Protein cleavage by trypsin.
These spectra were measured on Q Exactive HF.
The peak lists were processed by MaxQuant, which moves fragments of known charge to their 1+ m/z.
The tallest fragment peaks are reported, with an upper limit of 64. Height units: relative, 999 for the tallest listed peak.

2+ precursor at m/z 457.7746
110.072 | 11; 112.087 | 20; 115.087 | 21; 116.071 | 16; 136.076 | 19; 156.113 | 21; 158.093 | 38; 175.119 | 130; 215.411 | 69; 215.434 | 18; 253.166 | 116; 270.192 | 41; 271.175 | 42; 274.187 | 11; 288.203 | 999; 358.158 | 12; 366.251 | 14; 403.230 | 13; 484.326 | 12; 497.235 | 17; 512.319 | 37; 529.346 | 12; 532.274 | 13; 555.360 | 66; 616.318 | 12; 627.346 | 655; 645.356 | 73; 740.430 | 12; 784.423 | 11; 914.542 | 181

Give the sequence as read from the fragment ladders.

Charge 2+ and m/z 457.7746 put the neutral mass of the precursor at 913.535 Da.

Stepping through the y ions from the C-terminus, beginning from water plus a proton (19.018):
y1 175.119: +156.101 = R
y2 288.203: +113.084 = L/I
y3 403.230: +115.027 = D
y4 532.274: +129.044 = E
y5 645.356: +113.082 = L/I
From the final y ion to the full peptide (MH+): 269.19 = a gap that may be L/I + R (this step gives no order)

Starting from a proton (1.007), the b series reads from the N-terminus:
b2 270.192: +269.185 = a gap that may be L/I + R (this step gives no order)
b4 512.319: +242.127 = a gap that may be E + L/I, or K + N (this step gives no order)
b5 627.346: +115.027 = D
b6 740.430: +113.084 = L/I
Between the last b ion and the whole peptide (MH+ - H2O): 156.10 = R

That gives (269.185 Da)LEDLR; these steps do not settle the rest. L is written for L/I.

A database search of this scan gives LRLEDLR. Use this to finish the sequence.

LR accounts for the 269.185 gap (calc. 269.185).
Total: 913.535 Da calculated, 913.535 Da from the precursor.

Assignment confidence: 99%
Assigned peaks:
| m/z | ion |
|---|---|
| 112.087 | R-NH3 immonium |
| 158.093 | y1-NH3 |
| 175.119 | y1 |
| 253.166 | b2-NH3 |
| 270.192 | b2 |
| 271.175 | y2-NH3 |
| 288.203 | y2 |
| 358.158 | internal-LED |
| 366.251 | b3-NH3 |
| 403.230 | y3 |
| 484.326 | a4 |
| 512.319 | b4 |
| 532.274 | y4 |
| 627.346 | b5 |
| 645.356 | y5 |
| 740.430 | b6 |
| 914.542 | precursor |